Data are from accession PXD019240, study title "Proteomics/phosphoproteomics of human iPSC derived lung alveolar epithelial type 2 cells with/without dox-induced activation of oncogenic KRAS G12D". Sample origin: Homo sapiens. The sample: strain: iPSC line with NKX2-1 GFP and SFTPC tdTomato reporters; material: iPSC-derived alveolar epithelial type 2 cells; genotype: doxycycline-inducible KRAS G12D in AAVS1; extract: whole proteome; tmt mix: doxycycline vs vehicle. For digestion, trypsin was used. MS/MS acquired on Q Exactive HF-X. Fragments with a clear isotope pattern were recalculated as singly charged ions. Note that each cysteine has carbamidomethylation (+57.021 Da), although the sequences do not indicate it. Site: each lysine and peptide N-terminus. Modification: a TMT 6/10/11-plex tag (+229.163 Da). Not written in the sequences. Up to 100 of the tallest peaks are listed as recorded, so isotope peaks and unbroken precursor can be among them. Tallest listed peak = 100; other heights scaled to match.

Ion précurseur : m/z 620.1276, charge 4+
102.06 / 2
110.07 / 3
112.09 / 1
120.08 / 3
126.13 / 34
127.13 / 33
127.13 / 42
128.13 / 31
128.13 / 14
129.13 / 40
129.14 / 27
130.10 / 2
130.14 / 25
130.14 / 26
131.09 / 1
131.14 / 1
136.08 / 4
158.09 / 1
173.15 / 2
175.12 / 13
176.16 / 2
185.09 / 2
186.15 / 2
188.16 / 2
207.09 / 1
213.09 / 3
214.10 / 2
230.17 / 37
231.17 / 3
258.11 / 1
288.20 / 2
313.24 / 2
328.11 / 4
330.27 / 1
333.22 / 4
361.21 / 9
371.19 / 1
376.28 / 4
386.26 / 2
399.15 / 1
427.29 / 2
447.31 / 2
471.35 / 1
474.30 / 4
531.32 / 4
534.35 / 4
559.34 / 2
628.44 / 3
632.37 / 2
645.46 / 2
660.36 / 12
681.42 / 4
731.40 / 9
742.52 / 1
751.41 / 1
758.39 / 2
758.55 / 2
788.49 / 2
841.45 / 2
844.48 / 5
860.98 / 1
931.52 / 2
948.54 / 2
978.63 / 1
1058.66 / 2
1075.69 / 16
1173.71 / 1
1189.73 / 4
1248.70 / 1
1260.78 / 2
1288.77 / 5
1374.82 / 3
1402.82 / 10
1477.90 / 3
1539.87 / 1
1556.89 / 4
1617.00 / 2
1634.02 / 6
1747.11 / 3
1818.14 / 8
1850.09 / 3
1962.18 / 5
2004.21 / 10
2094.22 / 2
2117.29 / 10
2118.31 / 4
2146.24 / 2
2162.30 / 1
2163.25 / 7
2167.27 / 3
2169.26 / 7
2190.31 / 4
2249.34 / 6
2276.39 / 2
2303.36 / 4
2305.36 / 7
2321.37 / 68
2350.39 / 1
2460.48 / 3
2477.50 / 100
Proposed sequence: MLGEALSKNPGYIKLR
Probability: 99%
Alternative assignments: n/a
Modified residues: only the fixed ones
Chemical formula: C104[13C]12H196N25[15N]3O28S
Share of listed intensity explained: 76%
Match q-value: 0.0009
Protein: Prohibitin-2 (PHB2, Q99623)
Position in protein: 237-252
Peak identities: imm E at 102.06, imm R-NH3 at 112.09, tag reporter at 126.13, tag reporter at 127.13, tag reporter at 127.13, tag reporter at 128.13, tag reporter at 128.13, tag reporter at 129.13, tag reporter at 129.14, tag reporter at 130.14, tag reporter at 130.14, tag reporter at 131.14, imm Y at 136.08, y1-NH3 at 158.09, y1 at 175.12, whole tag at 230.17, whole tag isotope at 231.17, internal-GEA at 258.11, y2 at 288.20, a1 at 333.22, b1 at 361.21, internal-LGEA at 371.19, b2 at 474.30, b3 at 531.32, internal-SKN at 559.34, y3-NH3 at 628.44, a4 at 632.37, y3 at 645.46, b4 at 660.36, b5 at 731.40, y4 at 758.55, internal-PGYIK at 788.49, b6 at 844.48, b7 at 931.52, y6 at 978.63, y7-NH3 at 1058.66, y7 at 1075.69, y8 at 1189.73, a8 at 1260.78, b8 at 1288.77, a9 at 1374.82, b9 at 1402.82, b11-NH3 at 1539.87, b11 at 1556.89, y10-NH3 at 1617.00, y10 at 1634.02, y11 at 1747.11, y12 at 1818.14, y14 at 2004.21, y15 at 2117.29, y15 isotope at 2118.31, a14 at 2162.30, b14 at 2190.31, p at 2477.50